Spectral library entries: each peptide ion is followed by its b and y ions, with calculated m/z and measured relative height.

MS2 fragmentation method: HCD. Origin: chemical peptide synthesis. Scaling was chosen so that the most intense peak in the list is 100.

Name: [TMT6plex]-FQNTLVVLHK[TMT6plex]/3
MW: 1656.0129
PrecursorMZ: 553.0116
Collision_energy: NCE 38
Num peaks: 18
257.171 80 y2^2
313.713 18 y3^2
363.247 7 y4^2
376.276 92 y1
377.239 10 b1
412.781 3 y5^2
505.297 19 b2
513.335 100 y2
619.340 23 b3
626.419 43 y3
720.388 53 b4
725.487 24 y4
824.556 8 y5
833.472 50 b5
932.540 33 b6
937.640 1 y6
1031.609 13 b7
1144.693 3 b8

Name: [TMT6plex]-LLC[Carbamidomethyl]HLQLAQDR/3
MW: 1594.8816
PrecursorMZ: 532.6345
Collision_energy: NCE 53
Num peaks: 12
175.119 40 y1
290.146 4 y2
343.254 100 b1
377.218 3 b4^2
418.204 3 y3
456.338 61 b2
489.242 8 y4
602.326 5 y5
616.369 25 b3
730.384 3 y6
753.428 2 b4
843.468 2 y7

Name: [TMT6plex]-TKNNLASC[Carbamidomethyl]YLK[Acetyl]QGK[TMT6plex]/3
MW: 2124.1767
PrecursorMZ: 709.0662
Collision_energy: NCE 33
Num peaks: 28
344.203 5 b4^2
366.234 12 y4^2
376.276 28 y1
400.745 7 b5^2
422.776 3 y5^2
433.297 100 y2
436.264 4 b6^2
459.313 15 b2
479.780 3 b7^2
559.795 4 b8^2
561.356 84 y3
573.356 4 b3
584.323 2 y7^2
641.327 4 b9^2
687.399 41 b4
697.869 1 b10^2
731.461 53 y4
800.483 12 b5
844.545 20 y5
871.520 13 b6
958.552 7 b7
1007.609 7 y6
1118.583 5 b8
1167.639 3 y7
1254.671 8 y8
1281.646 6 b9
1325.708 3 y9
1394.730 6 b10

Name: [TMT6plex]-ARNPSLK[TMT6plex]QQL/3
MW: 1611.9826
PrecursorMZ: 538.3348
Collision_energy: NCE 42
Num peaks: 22
132.102 23 y1
229.158 100 b2^2
260.160 12 y2
286.179 54 b3^2
301.207 23 b1
334.706 6 b4^2
378.222 35 b5^2
434.764 17 b6^2
457.308 23 b2
521.827 12 y7^2
571.351 25 b3
613.393 33 b7^2
656.899 8 y9^2
677.422 17 b8^2
741.451 8 b9^2
745.477 46 y4
755.436 15 b5
858.561 19 y5
868.520 29 b6
945.593 10 y6
1042.646 29 y7
1156.689 6 y8

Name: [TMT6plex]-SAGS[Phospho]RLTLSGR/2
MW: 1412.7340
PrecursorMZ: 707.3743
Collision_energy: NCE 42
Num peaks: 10
175.119 100 y1
232.140 24 y2
317.202 51 b1
319.172 24 y3
388.239 34 b2
432.257 22 y4
445.261 31 b3
533.304 29 y5
646.388 60 y6
802.489 7 y7

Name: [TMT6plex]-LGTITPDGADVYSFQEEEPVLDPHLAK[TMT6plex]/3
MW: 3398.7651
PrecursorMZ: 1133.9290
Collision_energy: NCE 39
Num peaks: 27
343.254 10 b1
349.232 13 y4^2
376.276 28 y1
397.758 11 y5^2
400.276 8 b2
447.313 48 y2
501.323 26 b3
560.397 43 y3
609.874 2 y9^2
614.407 37 b4
697.456 26 y4
715.455 75 b5
794.509 100 y5
909.536 7 y6
927.535 23 b7
984.556 7 b8
1022.620 4 y7
1055.593 8 b9
1121.688 1 y8
1170.620 57 b10
1218.741 10 y9
1269.689 14 b11
1347.783 1 y10
1432.752 6 b12
1476.826 1 y11
1519.784 3 b13
1666.853 1 b14

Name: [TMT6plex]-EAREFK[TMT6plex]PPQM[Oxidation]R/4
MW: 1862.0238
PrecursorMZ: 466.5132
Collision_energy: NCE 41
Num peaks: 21
175.119 60 y1
293.679 33 b3^2
322.154 2 y2
322.663 2 y5^2
358.200 25 b4^2
359.213 53 b1
407.245 100 b6^3
430.250 30 b2
431.735 11 b5^2
439.596 16 b7^3
471.947 11 b8^3
501.292 2 y6^2
502.280 2 y10^3
514.633 33 b9^3
547.266 4 y4
563.645 2 b10^3
574.826 2 y7^2
586.351 2 b3
610.364 7 b6^2
715.394 4 b4
862.462 19 b5

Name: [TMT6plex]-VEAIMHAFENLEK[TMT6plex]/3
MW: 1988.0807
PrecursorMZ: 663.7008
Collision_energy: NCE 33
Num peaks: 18
376.276 47 y1
455.755 97 b6^2
491.273 68 b7^2
505.318 41 y2
529.318 17 b3
564.807 9 b8^2
608.830 10 y8^2
618.402 27 y3
629.329 24 b9^2
642.402 56 b4
686.350 10 b10^2
732.445 39 y4
742.892 6 b11^2
773.443 100 b5
861.488 41 y5
910.502 9 b6
1008.556 46 y6
1079.593 23 y7

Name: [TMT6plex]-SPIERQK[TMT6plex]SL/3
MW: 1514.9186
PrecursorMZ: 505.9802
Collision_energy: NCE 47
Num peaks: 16
132.102 5 y1
219.134 4 y2
317.202 100 b1
406.745 8 b5^2
414.255 6 b2
430.779 6 y5^2
470.774 2 b6^2
495.301 1 y6^2
527.339 34 b3
551.843 2 y7^2
576.392 12 y3
600.369 12 y8^2
656.382 15 b4
704.450 10 y4
812.483 1 b5
940.541 5 b6

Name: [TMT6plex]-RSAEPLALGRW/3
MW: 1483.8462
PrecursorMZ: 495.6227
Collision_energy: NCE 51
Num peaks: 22
193.639 45 b1^2
205.097 18 y1
237.155 31 b2^2
272.674 13 b3^2
337.195 53 b4^2
361.198 3 y2
385.722 100 b5^2
386.271 11 b1
418.220 13 y3
442.264 21 b6^2
471.264 1 y8^2
473.303 12 b2
477.782 6 b7^2
531.304 14 y4
544.340 14 b3
602.341 26 y5
673.383 25 b4
715.425 12 y6
770.436 4 b5
812.478 8 y7
883.520 6 b6
954.557 3 b7

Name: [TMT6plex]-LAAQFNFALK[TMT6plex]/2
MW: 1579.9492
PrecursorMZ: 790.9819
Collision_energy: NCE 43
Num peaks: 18
343.254 100 b1
376.276 79 y1
414.291 93 b2
485.328 60 b3
489.360 39 y2
560.397 29 y3
613.387 56 b4
707.465 14 y4
760.456 16 b5
821.508 10 y5
874.498 24 b6
968.577 9 y6
1021.567 11 b7
1092.604 8 b8
1096.635 3 y7
1167.672 3 y8
1205.688 2 b9
1238.709 3 y9

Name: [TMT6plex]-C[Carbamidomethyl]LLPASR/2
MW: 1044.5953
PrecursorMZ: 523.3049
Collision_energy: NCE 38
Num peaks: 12
175.119 89 y1
262.151 7 y2
333.188 2 y3
390.201 55 b1
430.241 42 y4
503.285 82 b2
543.325 19 y5
616.369 100 b3
656.409 21 y6
713.422 3 b4
784.459 18 b5
871.491 9 b6